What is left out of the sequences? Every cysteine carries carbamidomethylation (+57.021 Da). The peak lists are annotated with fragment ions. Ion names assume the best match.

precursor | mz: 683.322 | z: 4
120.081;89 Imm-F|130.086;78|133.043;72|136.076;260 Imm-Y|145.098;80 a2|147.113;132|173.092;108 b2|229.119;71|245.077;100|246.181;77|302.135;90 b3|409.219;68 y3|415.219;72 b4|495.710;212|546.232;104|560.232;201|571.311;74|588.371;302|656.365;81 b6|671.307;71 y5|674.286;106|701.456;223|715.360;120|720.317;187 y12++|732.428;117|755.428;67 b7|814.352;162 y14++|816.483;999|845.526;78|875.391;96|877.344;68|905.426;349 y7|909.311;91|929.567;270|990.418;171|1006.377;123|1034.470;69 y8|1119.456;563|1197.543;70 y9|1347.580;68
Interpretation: TAELLQVANYGMGGQYEPHFDFSR
Chance of being right: 99%
Calculated mass: 2729.2544 Da
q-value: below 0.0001
Protein: Prolyl 4-hydroxylase subunit alpha-2 (P4ha2, Q60716)
Residues: 414-437
Precursor neutral mass: 2729.259 Da
Order not shown by the fragments: T1-A2, L5-Q6, A8-Y10, G11-M12, G13-Q15, P18-H19, F20-D21, F22-R24
Another precursor seems to contribute: IPHFGYCDEIDLTQLVK/3 at m/z 683.35, with 147.113 -> y1; 246.181 -> y2; 588.371 -> y5; 701.456 -> y6; 715.360 -> b6; 816.483 -> y7; 875.391 -> b7; 929.567 -> y8; 990.418 -> b8; 1119.456 -> b9

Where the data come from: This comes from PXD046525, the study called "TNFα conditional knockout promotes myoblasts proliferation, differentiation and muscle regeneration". The sample originates from Mus musculus. Nuclear/cytoplasmic protein kit extraction, sonication, acetone precipitation, trypsin digestion, DTT/IAA; nanoLC (EASY-nLC 1200, 25 cm C18, 90 min gradient) on Orbitrap Exploris 480 with FAIMS (-45/-65 V), DDA top-25 HCD. Conditions of this sample: material: primary myoblasts; genotype: floxed control (Tnf flox); time: 2 days differentiation; extract: cytoplasmic protein fraction. Proteins were proteolysed with trypsin. Fragment spectra were generated by HCD and measured on Orbitrap Exploris 480.